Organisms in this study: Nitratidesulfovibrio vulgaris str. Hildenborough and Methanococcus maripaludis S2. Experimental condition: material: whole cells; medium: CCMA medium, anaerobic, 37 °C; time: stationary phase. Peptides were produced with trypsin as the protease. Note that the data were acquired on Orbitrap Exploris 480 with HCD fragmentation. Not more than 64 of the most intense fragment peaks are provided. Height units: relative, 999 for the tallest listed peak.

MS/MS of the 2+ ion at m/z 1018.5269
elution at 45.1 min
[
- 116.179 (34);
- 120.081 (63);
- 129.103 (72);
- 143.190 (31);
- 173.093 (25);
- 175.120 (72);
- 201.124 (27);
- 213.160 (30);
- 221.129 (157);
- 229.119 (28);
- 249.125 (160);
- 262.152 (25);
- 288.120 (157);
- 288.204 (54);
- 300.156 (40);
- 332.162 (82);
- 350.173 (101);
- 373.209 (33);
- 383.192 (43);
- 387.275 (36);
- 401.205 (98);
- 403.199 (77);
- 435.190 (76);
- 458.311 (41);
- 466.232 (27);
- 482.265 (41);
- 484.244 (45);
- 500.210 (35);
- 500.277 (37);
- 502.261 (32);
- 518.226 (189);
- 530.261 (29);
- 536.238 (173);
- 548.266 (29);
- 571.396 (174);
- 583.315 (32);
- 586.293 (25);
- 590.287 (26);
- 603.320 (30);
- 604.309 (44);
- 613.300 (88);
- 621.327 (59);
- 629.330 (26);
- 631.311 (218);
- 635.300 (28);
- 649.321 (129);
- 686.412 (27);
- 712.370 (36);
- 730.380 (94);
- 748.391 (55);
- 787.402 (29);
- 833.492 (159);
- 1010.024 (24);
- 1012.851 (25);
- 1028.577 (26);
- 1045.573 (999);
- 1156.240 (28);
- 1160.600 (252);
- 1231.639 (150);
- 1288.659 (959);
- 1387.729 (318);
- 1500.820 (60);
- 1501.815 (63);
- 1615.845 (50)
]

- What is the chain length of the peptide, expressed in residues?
  Residues: 19.

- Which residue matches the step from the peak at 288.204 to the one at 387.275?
  The difference is 99.071, which corresponds to valine (V), residue mass 99.068.

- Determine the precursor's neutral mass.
  The neutral mass is 2035.039 Da, from (m/z − 1.00728) × 2.

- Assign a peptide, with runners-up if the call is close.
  {"TFTADLVGADPDFDLAVLR": "firm"}

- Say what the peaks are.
  y9 1045.573 | y12 1288.659 | y13 1387.729 | y10 1160.600 | b6-H2O 631.311 | b5-H2O 518.226 | y5 571.396 | b5 536.238 | b2 249.125 | y7 833.492 | a2 221.129 | internal-TAD 288.120 | y11 1231.639 | b6 649.321 | b3 350.173 | internal-TADL 401.205 | b7-H2O 730.380 | b3-H2O 332.162 | b4-H2O 403.199 | internal-FTAD 435.190 | y1 175.120 | y14 iso1 1501.815 | immonium F 120.081 | y14 1500.820 | a6 621.327 | b7 748.391 | y2 288.204 | y15 1615.845 | y4 458.311 | internal-ADL 300.156 | y3 387.275 | internal-LV 213.160 | b8-H2O 787.402 | internal-DL 229.119 | internal-DL-CO 201.124 | internal-TA 173.093

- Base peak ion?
  The annotation at m/z 1045.573 is y9, which stands for the last 9 residues (PDFDLAVLR), charge 1+.

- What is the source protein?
  Peptidase/PDZ domain protein (DVU_3278, Q725Z5, Nitratidesulfovibrio vulgaris), residues 194 to 212.

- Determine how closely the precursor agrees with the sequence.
  The error is +6.4 ppm relative to the theoretical m/z of 1018.5204.